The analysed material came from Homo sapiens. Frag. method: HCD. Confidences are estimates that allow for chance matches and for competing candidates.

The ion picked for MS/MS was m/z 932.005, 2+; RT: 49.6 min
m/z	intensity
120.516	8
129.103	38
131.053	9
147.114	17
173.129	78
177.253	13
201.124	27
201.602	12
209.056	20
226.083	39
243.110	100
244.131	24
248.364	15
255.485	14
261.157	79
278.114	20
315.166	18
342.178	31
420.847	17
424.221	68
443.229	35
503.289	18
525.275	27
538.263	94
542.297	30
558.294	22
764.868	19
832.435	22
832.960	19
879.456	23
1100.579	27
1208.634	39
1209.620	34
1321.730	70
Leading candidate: SINQVLSNKDLINYNK
Reliability: secure, 99%
Alternative assignments: nothing close
Mods: none
Molecular formula: C81H135N23O27
Theoretical neutral mass: 1861.9898 Da
Observed mass: 1861.995 Da
Stretches of unproven order: S1-I2, S7-K9, D10-I12
Interpreted peaks:
  129.103 y1-18
  147.114 y1
  173.129 a2
  201.124 b2
  243.110 internal-NQ
  244.131 y2-17
  261.157 y2
  278.114 internal-NY
  315.166 b3
  342.178 internal-NQV
  424.221 y3
  443.229 b4
  525.275 b5-17
  538.263 y4
  542.297 b5
  879.456 y7
  1208.634 y10
  1321.730 y11